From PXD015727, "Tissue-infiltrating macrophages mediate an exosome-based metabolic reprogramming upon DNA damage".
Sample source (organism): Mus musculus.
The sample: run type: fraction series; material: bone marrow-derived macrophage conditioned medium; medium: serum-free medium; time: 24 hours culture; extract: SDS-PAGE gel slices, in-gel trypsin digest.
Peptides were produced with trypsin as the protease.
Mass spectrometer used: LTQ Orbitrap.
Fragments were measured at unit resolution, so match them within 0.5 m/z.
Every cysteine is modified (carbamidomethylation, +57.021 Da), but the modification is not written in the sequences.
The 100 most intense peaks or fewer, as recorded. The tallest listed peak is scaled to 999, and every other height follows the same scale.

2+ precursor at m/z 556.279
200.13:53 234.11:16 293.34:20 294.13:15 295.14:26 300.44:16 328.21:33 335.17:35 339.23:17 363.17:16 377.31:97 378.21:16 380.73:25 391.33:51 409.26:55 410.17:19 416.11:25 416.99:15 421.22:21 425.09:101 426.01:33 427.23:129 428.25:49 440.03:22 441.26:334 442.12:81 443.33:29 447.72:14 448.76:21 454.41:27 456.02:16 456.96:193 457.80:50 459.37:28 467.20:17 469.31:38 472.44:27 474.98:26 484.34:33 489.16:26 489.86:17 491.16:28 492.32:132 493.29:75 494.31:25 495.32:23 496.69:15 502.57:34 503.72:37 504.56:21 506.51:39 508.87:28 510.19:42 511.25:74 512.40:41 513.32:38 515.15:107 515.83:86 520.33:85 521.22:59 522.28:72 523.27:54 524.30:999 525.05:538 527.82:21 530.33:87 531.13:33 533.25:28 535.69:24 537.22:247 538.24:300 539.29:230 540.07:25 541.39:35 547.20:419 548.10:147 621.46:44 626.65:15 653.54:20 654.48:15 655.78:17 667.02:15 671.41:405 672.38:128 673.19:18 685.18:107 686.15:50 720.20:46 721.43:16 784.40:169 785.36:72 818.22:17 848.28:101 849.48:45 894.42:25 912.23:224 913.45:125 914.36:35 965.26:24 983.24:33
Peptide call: AKKVEDM[Oxidation]M[Oxidation]K
Certainty: 0.99
Modifications: oxidation on M7 and oxidation on M8
Chemical formula: C45H82N12O16S2
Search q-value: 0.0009
Source protein: Elongation factor 2 (Eef2, P58252)
Position in protein: 250-258
Protein's organism: Mus musculus
Order taken from the database: A1-K2, E5-D6, M7-K9
Assigned peaks: b2 200.13 | b3 328.21 | b4-H2O 409.26 | b4 427.23 | b4+i 428.25 | y3 441.26 | y3+i 442.12 | y7^2 456.96 | b5-H2O 538.24 | p-H2O^2 547.20 | b6 671.41 | b6+i 672.38 | y5 685.18 | y5+i 686.15 | y6 784.40 | y6+i 785.36 | y7-H2O 894.42 | y7 912.23